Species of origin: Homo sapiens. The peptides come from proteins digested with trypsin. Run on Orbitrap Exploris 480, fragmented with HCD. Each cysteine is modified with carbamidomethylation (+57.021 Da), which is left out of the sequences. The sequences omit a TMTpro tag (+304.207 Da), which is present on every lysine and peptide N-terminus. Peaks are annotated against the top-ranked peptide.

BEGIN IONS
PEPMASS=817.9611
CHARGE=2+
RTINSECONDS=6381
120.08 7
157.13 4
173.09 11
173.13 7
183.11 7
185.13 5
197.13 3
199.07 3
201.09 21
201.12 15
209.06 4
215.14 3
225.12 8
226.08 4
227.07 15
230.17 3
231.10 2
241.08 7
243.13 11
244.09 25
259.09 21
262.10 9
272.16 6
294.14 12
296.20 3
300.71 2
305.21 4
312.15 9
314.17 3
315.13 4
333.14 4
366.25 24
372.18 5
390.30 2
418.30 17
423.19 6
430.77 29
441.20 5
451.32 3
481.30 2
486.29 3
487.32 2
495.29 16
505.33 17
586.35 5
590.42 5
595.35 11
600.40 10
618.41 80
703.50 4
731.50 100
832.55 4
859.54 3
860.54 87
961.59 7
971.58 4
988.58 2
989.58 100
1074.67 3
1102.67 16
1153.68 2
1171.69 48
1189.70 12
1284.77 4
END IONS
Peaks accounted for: 262.10 -> y2 | 333.14 -> y3 | 418.30 -> b1 | 505.33 -> b2 | 618.41 -> b3 | 731.50 -> b4 | 860.54 -> b5 | 989.58 -> b6 | 1102.67 -> b7 | 1189.70 -> b8 | 244.09 -> y2-H2O | 315.13 -> y3-H2O | 487.32 -> b2-H2O | 600.40 -> b3-H2O | 971.58 -> b6-H2O | 1171.69 -> b8-H2O | 1284.77 -> b9-H2O | 390.30 -> a1 | 590.42 -> a3 | 703.50 -> a4 | 832.55 -> a5 | 961.59 -> a6 | 1074.67 -> a7 | 157.13 -> internal LA-CO | 173.09 -> internal AE-CO | 173.13 -> internal SL-CO | 183.11 -> internal SL-H2O | 185.13 -> internal LA | 201.09 -> internal AE | 201.12 -> internal SL | 215.14 -> internal LE-CO | 225.12 -> internal LE-H2O | 231.10 -> internal EE-CO | 241.08 -> internal EE-H2O | 243.13 -> internal LE | 259.09 -> internal EE | 272.16 -> internal SLA | 314.17 -> internal LAE | 372.18 -> internal LEE | 305.21 -> intact tag
Possible peptides: {"LSLLEELSLAEN": "secure"}
Modified residues: only the fixed ones
Theoretical neutral mass: 1633.9099 Da
Precursor mass error: -1.4 ppm
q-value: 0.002
Protein match: Mimecan (OGN, P20774)
Observed mass: 1633.908 Da
Stretches of unproven order: E11-N12